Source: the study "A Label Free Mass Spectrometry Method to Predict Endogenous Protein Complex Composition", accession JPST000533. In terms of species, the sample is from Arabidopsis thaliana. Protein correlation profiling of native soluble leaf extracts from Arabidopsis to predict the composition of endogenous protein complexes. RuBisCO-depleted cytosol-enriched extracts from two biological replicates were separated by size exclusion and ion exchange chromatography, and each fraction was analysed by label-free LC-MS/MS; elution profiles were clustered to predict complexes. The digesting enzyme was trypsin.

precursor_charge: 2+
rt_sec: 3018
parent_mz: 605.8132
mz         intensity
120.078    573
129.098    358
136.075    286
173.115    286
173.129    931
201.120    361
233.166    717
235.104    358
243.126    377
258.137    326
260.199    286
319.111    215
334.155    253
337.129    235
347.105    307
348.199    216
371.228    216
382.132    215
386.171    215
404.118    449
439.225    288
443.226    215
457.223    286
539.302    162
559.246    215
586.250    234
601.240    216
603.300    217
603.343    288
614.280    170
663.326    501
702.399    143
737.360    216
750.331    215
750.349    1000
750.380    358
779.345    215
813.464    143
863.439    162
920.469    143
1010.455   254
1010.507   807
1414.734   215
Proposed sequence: TVFISGC(cam)GELK
Est. probability: 99%
Modified residues: carbamidomethylation on C7; Elemental formula: C53H87N13O17S; Order not fixed by the main ion series: T1-V2, G6-E9, L10-K11
Annotated peaks: 120.078 immonium F, 173.129 a2, 201.120 b2, 260.199 y2, 347.105 internal C(cam)GE, 348.199 b3, 371.228 y3-H2O, 663.326 y6, 750.349 y7, 863.439 y8, 1010.507 y9